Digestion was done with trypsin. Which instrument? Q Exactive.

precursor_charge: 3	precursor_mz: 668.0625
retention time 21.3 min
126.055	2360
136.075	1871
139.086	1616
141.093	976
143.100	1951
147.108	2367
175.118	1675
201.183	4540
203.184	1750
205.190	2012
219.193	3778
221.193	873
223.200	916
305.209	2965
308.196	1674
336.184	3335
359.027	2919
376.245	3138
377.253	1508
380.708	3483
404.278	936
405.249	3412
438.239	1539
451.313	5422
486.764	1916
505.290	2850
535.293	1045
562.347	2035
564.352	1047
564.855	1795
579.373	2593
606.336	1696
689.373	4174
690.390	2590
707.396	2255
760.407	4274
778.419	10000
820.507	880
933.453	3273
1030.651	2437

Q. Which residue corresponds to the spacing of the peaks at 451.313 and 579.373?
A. The gap comes to 128.060. The residue that fits is glutamine (Q), residue mass 128.059.

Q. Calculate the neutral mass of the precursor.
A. Multiplying (m/z − 1.00728) by 3 gives a neutral mass of 2001.166 Da.

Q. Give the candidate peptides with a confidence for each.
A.
1. [+304.2054]-AETTAPPPLIQQK[+304.2054], very strong, 99%

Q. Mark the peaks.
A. 778.419 is b5+, 451.313 is y1+, 760.407 is b5-H2O+, 689.373 is b4-H2O+, 405.249 is internal PPPL, 376.245 is b1+, 305.209 is whole tag, 505.290 is b2+, 579.373 is y2+, 1030.651 is y6+, 707.396 is b4+, 562.347 is y2-NH3+, 606.336 is b3+, 308.196 is internal PPL, 564.352 is y7++, 820.507 is y4+